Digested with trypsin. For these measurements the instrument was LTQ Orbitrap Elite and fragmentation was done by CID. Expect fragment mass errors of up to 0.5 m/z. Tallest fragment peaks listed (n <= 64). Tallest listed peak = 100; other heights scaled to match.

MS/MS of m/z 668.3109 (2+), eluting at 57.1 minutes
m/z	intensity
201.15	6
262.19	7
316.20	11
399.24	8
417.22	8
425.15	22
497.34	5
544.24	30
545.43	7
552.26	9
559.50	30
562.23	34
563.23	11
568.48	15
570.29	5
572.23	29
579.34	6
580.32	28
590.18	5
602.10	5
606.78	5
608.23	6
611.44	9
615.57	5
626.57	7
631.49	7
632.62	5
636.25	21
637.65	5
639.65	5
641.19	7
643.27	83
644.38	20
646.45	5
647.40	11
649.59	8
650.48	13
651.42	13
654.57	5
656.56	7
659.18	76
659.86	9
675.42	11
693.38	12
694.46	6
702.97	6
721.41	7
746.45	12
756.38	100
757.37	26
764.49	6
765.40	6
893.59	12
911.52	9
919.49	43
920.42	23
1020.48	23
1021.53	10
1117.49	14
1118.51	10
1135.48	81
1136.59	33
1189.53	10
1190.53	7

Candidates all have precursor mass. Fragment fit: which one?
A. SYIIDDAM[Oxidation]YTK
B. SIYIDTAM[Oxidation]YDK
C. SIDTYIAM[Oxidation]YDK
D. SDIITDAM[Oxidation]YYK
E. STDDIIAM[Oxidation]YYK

Option C, SIDTYIAM[Oxidation]YDK. b and y ions matched: 1 for A, 11 for B, 17 for C, 3 for D and 1 for E.

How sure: 99%
Marked peaks: 201.15 -> b2 | 262.19 -> y2 | 316.20 -> b3 | 399.24 -> b4-H2O | 417.22 -> b4 | 425.15 -> y3 | 552.26 -> a5 | 559.50 -> y9-H2O++ | 562.23 -> b5-H2O | 563.23 -> b5-H2O iso1 | 568.48 -> y9++ | 572.23 -> y4 | 580.32 -> b5 | 643.27 -> y5 | 644.38 -> y5 iso1 | 659.18 -> precursor-H2O++ | 675.42 -> b6-H2O | 693.38 -> b6 | 694.46 -> b6 iso1 | 746.45 -> b7-H2O | 756.38 -> y6 | 757.37 -> y6 iso1 | 764.49 -> b7 | 911.52 -> b8 | 919.49 -> y7 | 920.42 -> y7 iso1 | 1020.48 -> y8 | 1021.53 -> y8 iso1 | 1117.49 -> y9-H2O | 1135.48 -> y9 | 1136.59 -> y9 iso1 | 1189.53 -> b10 | 1190.53 -> b10 iso1